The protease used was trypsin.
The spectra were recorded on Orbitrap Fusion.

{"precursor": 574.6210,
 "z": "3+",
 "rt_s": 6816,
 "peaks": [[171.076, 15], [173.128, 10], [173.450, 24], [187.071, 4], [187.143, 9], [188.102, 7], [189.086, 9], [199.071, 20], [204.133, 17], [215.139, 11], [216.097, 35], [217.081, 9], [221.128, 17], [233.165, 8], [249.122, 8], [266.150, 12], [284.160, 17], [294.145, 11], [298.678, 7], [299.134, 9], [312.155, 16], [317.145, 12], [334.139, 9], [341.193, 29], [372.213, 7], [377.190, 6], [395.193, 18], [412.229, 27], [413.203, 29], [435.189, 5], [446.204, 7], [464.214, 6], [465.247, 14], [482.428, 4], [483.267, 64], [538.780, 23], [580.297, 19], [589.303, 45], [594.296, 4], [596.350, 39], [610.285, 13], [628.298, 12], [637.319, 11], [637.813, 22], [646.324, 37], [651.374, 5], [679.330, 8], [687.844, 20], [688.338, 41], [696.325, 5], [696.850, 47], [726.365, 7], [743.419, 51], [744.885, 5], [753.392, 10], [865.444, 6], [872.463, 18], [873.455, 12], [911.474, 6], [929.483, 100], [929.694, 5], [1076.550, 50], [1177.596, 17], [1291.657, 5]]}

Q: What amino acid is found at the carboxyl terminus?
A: That is lysine (K).

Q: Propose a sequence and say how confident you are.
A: ESITNTFGEFLAAHGK
Chance of being right: 0.99
Other possibilities: none

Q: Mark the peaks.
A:
y9 929.483
y5 483.267
y7 743.419
y10 1076.550
y13++ 696.850
y11++ 589.303
y13-NH3++ 688.338
y6 596.350
y12++ 646.324
int. TN 216.097
b4-H2O 413.203
y3 341.193
y4 412.229
y10++ 538.780
y12-NH3++ 637.813
b2-H2O 199.071
y13-H2O++ 687.844
y11-H2O++ 580.297
y8 872.463
int. TF-CO 221.128
y11 1177.596
y2 204.133
b3-H2O 312.155
y9++ 465.247
b6-H2O 628.298
int. TNT 317.145
y12-H2O++ 637.319
int. IT 215.139
y14++ 753.392
a2 189.086
int. IT-CO 187.143
int. TNT-H2O 299.134
b2 217.081
int. FGE 334.139
int. TF 249.122
int. TN-CO 188.102
y7++ 372.213
y6++ 298.678
int. TNTF 464.214
y9-H2O 911.474
int. TFGE 435.189
y14-NH3++ 744.885
int. GE 187.071